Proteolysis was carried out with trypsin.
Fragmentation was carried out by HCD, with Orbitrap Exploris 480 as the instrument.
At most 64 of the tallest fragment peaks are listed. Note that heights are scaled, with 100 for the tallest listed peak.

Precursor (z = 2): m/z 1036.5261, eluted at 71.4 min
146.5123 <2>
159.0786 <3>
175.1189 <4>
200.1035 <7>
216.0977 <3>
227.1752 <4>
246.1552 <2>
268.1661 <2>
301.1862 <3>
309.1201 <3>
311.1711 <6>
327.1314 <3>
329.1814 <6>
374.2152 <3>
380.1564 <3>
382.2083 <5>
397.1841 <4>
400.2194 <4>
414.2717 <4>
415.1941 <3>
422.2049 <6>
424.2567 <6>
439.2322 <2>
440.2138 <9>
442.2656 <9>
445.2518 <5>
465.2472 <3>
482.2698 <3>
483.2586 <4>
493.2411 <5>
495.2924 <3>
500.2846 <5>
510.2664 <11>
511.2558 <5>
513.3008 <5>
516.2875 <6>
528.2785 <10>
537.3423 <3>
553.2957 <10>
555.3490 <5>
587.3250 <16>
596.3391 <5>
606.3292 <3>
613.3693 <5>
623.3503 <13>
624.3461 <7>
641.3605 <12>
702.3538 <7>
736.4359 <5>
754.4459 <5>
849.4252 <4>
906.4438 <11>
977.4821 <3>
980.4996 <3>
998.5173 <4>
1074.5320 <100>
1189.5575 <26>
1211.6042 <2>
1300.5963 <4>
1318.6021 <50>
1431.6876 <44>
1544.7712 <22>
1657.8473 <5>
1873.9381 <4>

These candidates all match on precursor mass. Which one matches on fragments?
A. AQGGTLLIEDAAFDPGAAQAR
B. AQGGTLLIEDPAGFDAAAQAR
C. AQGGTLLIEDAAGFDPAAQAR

B, sequence AQGGTLLIEDPAGFDAAAQAR. Count the b and y ions that match: 17 for A, 22 for B and 17 for C.

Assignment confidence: firm, 99%
Annotated peaks: 175.1189 [y(1)], 200.1035 [b(2)], 216.0977 [internal GGT], 227.1752 [internal LL], 246.1552 [y(2)], 329.1814 [internal GGTL], 374.2152 [y(3)], 397.1841 [b(5)-H2O], 415.1941 [b(5)], 445.2518 [y(4)], 500.2846 [a(6)], 510.2664 [b(6)-H2O], 511.2558 [b(6)-NH3], 516.2875 [y(5)], 528.2785 [b(6)], 587.3250 [y(6)], 613.3693 [a(7)], 623.3503 [b(7)-H2O], 641.3605 [b(7)], 702.3538 [y(7)], 736.4359 [b(8)-H2O], 754.4459 [b(8)], 849.4252 [y(8)], 906.4438 [y(9)], 977.4821 [y(10)], 980.4996 [b(10)-H2O], 998.5173 [b(10)], 1074.5320 [y(11)], 1189.5575 [y(12)], 1300.5963 [y(13)-H2O], 1318.6021 [y(13)], 1431.6876 [y(14)], 1544.7712 [y(15)], 1657.8473 [y(16)]